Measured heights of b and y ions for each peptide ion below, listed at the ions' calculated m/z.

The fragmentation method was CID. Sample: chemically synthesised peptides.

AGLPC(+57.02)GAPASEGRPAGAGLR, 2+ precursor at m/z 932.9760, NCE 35
339.203 4 b4
345.224 35 y3
416.262 43 y4
473.283 86 y5
492.273 5 y10(2+)
499.233 47 b5
544.320 13 y6
556.255 110 b6
571.307 31 y12(2+)
619.834 252 y13(2+)
627.292 165 b7
641.373 972 y7
655.352 244 y14(2+)
661.320 21 b14(2+)
683.863 172 y15(2+)
724.345 62 b8
725.349 49 b16(2+)
763.878 9 y16(2+)
795.382 88 b9
797.474 53 y8
812.405 999 y17(2+)
845.920 10 b19(2+)
854.495 850 y9
868.947 355 y18(2+)
897.457 104 y19(2+)
983.538 167 y10
1011.456 215 b11
1068.478 4 b12
1070.570 50 y11
1141.607 45 y12
1224.579 580 b13
1238.660 118 y13
1309.697 18 y14
1366.719 27 y15
1392.669 50 b15
1449.690 98 b16
1520.727 59 b17
1526.749 16 y16
1577.749 52 b18
1623.802 21 y17
1690.833 379 b19

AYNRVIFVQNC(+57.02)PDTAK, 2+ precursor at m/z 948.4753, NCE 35
319.198 205 y3
349.151 15 b3
434.225 54 y4
482.274 17 b8(2+)
505.252 311 b4
531.277 402 y5
546.303 33 b9(2+)
603.325 74 b10(2+)
604.320 143 b5
683.340 85 b11(2+)
691.308 207 y6
696.353 99 y12(2+)
717.404 866 b6
731.867 33 b12(2+)
774.404 116 y13(2+)
789.380 52 b13(2+)
805.351 341 y7
831.425 206 y14(2+)
839.904 72 b14(2+)
864.473 692 b7
875.422 186 b15(2+)
912.957 318 y15(2+)
933.409 437 y8
963.541 999 b8
1032.478 381 y9
1091.600 583 b9
1179.546 709 y10
1205.643 344 b10
1292.630 196 y11
1365.673 895 b11
1391.699 137 y12
1547.800 14 y13
1577.753 991 b13
1661.843 3 y14
1678.801 197 b14
1749.838 263 b15

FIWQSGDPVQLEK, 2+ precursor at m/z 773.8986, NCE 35
261.160 37 b2
276.155 33 y2
357.213 2 y6(2+)
389.239 94 y3
443.237 1 y8(2+)
447.239 81 b3
517.298 137 y4
550.783 15 y10(2+)
575.298 114 b4
616.366 13 y5
643.822 999 y11(2+)
662.330 166 b5
700.364 22 y12(2+)
713.419 484 y6
719.351 38 b6
828.446 133 y7
834.378 204 b7
885.468 500 y8
931.431 2 b8
972.500 740 y9
1030.499 133 b9
1100.558 206 y10
1158.558 101 b10
1271.642 99 b11
1286.638 140 y11
1399.722 3 y12
1400.684 107 b12

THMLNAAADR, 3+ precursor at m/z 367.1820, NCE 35
120.061 5 b2(2+)
175.119 46 y1
181.095 27 y3(2+)
185.581 6 b3(2+)
216.614 146 y4(2+)
239.114 14 b2
242.123 12 b4(2+)
252.132 56 y5(2+)
290.146 110 y2
299.144 70 b5(2+)
309.154 28 y6(2+)
334.663 240 b6(2+)
361.183 999 y3
370.154 3 b3
370.181 3 b7(2+)
405.700 31 b8(2+)
431.216 6 y8(2+)
432.220 232 y4
463.213 11 b9(2+)
483.238 23 b4
499.745 8 y9(2+)
503.257 52 y5
597.281 47 b5
617.300 1 y6
668.318 137 b6
730.384 1 y7
739.356 8 b7

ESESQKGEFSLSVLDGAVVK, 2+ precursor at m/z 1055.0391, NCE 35
345.250 57 y3
346.124 17 b3
416.287 28 y4
433.157 14 b4
473.308 596 y5
544.322 17 y11(2+)
555.241 15 b10(2+)
561.215 80 b5
588.335 120 y6
611.783 11 b11(2+)
655.299 23 b12(2+)
682.377 16 y13(2+)
689.310 62 b6
701.419 169 y7
746.332 59 b7
761.375 24 b14(2+)
774.935 125 y15(2+)
800.488 129 y8
818.889 7 b15(2+)
847.399 36 b16(2+)
875.374 245 b8
882.918 378 b17(2+)
887.520 451 y9
932.452 112 b18(2+)
947.002 138 y18(2+)
981.986 77 b19(2+)
990.518 350 y19(2+)
1000.604 216 y10
1022.443 647 b9
1087.636 369 y11
1109.475 90 b10
1222.559 142 b11
1234.704 482 y12
1309.591 54 b12
1363.747 159 y13
1408.659 104 b13
1420.768 999 y14
1521.743 63 b14
1548.863 225 y15
1636.770 429 b15
1676.922 16 y16
1693.792 12 b16
1763.954 7 y17
1764.829 48 b17
1863.897 89 b18
1962.965 32 b19

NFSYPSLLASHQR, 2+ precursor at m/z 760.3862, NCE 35
262.119 95 b2
303.178 27 y2
349.151 30 b3
356.198 6 y6(2+)
440.236 53 y3
456.257 14 y8(2+)
504.783 176 y9(2+)
512.214 29 b4
527.268 127 y4
586.315 197 y10(2+)
598.306 160 y5
609.267 20 b5
609.301 20 b11(2+)
629.831 231 y11(2+)
673.330 23 b12(2+)
696.299 29 b6
703.365 87 y12(2+)
711.390 188 y6
809.383 22 b7
824.474 40 y7
911.506 64 y8
922.467 22 b8
993.504 24 b9
1008.559 999 y9
1080.536 24 b10
1171.622 96 y10
1217.595 22 b11
1258.654 112 y11
1345.654 13 b12
1405.722 7 y12

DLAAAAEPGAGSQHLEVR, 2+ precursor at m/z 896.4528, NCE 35
274.187 13 y2
300.155 19 b3
371.193 29 b4
403.230 21 y3
442.230 43 b5
513.267 63 b6
516.314 23 y4
527.275 11 y10(2+)
575.802 99 y11(2+)
640.323 6 y12(2+)
642.309 119 b7
653.373 31 y5
675.842 29 y13(2+)
695.341 2 b15(2+)
711.360 44 y14(2+)
739.362 5 b8
746.879 68 y15(2+)
759.863 2 b16(2+)
781.432 21 y6
782.397 48 y16(2+)
796.384 12 b9
809.397 1 b17(2+)
838.939 64 y17(2+)
867.421 33 b10
868.464 33 y7
924.442 9 b11
925.485 75 y8
996.522 24 y9
1011.474 5 b12
1053.544 32 y10
1139.533 7 b13
1150.596 999 y11
1276.592 20 b14
1279.639 114 y12
1350.676 85 y13
1389.676 32 b15
1421.713 31 y14
1492.750 6 y15
1518.718 25 b16
1563.787 1 y16
1617.787 22 b17

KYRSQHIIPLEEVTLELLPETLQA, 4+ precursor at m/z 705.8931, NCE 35
218.114 13 y2
221.791 1 b5(3+)
268.153 3 b4(2+)
292.166 2 b2
305.172 1 b7(3+)
331.198 6 y3
332.182 4 b5(2+)
342.866 7 b8(3+)
400.712 2 b6(2+)
412.912 4 b10(3+)
432.245 5 y4
448.267 3 b3
455.926 8 b11(3+)
457.254 10 b7(2+)
498.940 6 b12(3+)
513.796 27 b8(2+)
535.299 1 b4
561.288 9 y5
562.322 5 b9(2+)
565.646 72 b14(3+)
603.340 49 b15(3+)
618.864 37 b10(2+)
646.355 406 b16(3+)
658.341 557 y6
663.357 15 b5
684.049 426 b17(3+)
721.744 999 b18(3+)
747.907 29 b12(2+)
771.425 165 y7
797.441 85 b13(2+)
800.416 5 b6
830.792 156 b21(3+)
843.802 6 y22(3+)
847.965 27 b14(2+)
868.486 254 b22(3+)
884.509 45 y8
898.157 7 y23(3+)
904.507 40 b15(2+)
913.500 16 b7
969.028 199 b16(2+)
1013.551 38 y9
1025.570 185 b17(2+)
1026.584 91 b8
1079.604 2 y19(2+)
1082.112 52 b18(2+)
1123.637 2 b9
1126.635 4 y10
1130.639 1 b19(2+)
1143.633 2 y20(2+)
1187.149 2 y21(2+)
1227.683 2 y11
1236.721 6 b10
1245.684 6 b21(2+)
1326.751 1 y12
1346.731 1 y23(2+)

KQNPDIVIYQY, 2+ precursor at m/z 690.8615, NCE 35
257.161 9 b2
292.145 488 b5(2+)
310.140 169 y2
371.204 45 b3
398.222 14 b7(2+)
454.764 92 b8(2+)
468.257 14 b4
473.203 385 y3
536.295 237 b9(2+)
583.283 56 b5
586.287 304 y4
600.325 634 b10(2+)
696.367 72 b6
795.436 550 b7
798.440 20 y6
908.520 999 b8
913.467 14 y7
1010.519 73 y8
1071.583 345 b9
1124.562 16 y9
1199.642 36 b10
1252.621 1 y10

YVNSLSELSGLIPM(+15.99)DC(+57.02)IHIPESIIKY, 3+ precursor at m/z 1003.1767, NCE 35
310.176 11 y2
312.192 1 y5(2+)
377.182 6 b3
423.260 16 y3
425.239 7 y7(2+)
464.214 10 b4
536.344 9 y4
550.311 14 y9(2+)
577.298 26 b5
606.853 10 y10(2+)
623.376 17 y5
664.330 33 b6
686.868 20 y11(2+)
744.382 23 y12(2+)
752.419 10 y6
793.373 23 b7
817.899 30 y13(2+)
849.472 100 y7
866.426 999 y14(2+)
906.457 52 b8
922.968 124 y15(2+)
962.556 48 y8
979.510 121 y16(2+)
993.489 43 b9
1008.021 10 y17(2+)
1023.487 11 b18(2+)
1050.510 15 b10
1080.029 18 b19(2+)
1099.615 31 y9
1128.556 22 b20(2+)
1163.594 107 b11
1193.077 16 b21(2+)
1212.699 15 y10
1236.593 7 b22(2+)
1276.678 165 b12
1293.135 19 b23(2+)
1316.174 39 y23(2+)
1373.196 45 y24(2+)
1373.731 123 b13
1422.730 22 y25(2+)
1487.756 7 y12
1520.766 7 b14
1634.792 2 y13
1635.793 2 b15
1731.844 19 y14
1844.928 1 y15
1958.013 1 y16

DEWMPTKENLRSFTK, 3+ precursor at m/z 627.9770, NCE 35
198.118 1 y3(2+)
245.077 44 b2
248.160 4 y2
376.227 5 y6(2+)
395.229 8 y3
431.156 146 b3
433.248 36 y7(2+)
482.261 12 y4
497.769 15 y8(2+)
509.221 4 b8(2+)
561.817 55 y9(2+)
562.197 55 b4
566.242 8 b9(2+)
612.341 29 y10(2+)
638.362 12 y5
659.249 4 b5
660.867 999 y11(2+)
700.835 9 b11(2+)
726.387 392 y12(2+)
744.351 6 b12(2+)
751.446 14 y6
760.297 42 b6
817.885 9 b13(2+)
819.427 406 y13(2+)
865.489 12 y7
868.409 60 b14(2+)
888.392 15 b7
994.532 15 y8
1017.435 4 b8
1122.627 5 y9
1131.478 2 b9
1223.674 2 y10
1244.562 1 b10
1320.727 4 y11
1487.695 1 b12

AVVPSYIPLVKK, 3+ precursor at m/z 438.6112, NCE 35
147.113 1 y1
171.113 96 b2
244.184 1 y4(2+)
270.181 62 b3
275.208 1 y2
292.710 8 y5(2+)
349.252 8 y6(2+)
367.234 1 b4
374.276 2 y3
430.784 1 y7(2+)
454.266 1 b5
474.300 4 y8(2+)
487.360 1 y4
522.826 614 y9(2+)
572.360 999 y10(2+)
584.360 12 b11(2+)
584.413 12 y5
617.329 6 b6
621.895 15 y11(2+)
697.497 1 y6
730.413 3 b7
827.466 1 b8
860.560 1 y7
940.550 1 b9
947.592 1 y8
1039.619 1 b10